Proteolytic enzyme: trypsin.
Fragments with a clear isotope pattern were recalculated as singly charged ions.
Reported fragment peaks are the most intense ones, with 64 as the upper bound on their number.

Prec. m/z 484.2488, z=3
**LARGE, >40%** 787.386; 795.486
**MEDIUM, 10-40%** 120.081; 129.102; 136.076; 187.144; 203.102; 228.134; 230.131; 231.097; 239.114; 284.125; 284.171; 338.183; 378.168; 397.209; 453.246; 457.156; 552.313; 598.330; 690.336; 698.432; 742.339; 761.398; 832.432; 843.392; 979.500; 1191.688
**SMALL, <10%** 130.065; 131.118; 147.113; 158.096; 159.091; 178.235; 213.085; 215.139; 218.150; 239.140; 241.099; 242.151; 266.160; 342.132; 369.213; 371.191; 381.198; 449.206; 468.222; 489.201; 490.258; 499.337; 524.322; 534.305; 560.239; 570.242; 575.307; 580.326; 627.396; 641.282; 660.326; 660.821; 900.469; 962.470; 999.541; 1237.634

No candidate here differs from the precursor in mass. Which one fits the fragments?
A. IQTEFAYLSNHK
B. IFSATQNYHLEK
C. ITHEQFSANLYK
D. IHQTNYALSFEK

Option: A; peptide: IQTEFAYLSNHK.

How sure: high
What each peak is: 120.081 (Imm-F), 129.102 (y1-H2O), 136.076 (Imm-Y), 147.113 (y1), 242.151 (b2), 266.160 (y2-H2O), 284.171 (y2), 378.168 (internal-TEF), 381.198 (y6++), 449.206 (internal-TEFA), 468.222 (y4-NH3), 490.258 (y8++), 580.326 (y5-H2O), 598.330 (y5), 660.326 (y11-H2O++), 660.821 (y11-NH3++), 690.336 (b6), 761.398 (y6), 832.432 (y7), 962.470 (y8-NH3), 979.500 (y8)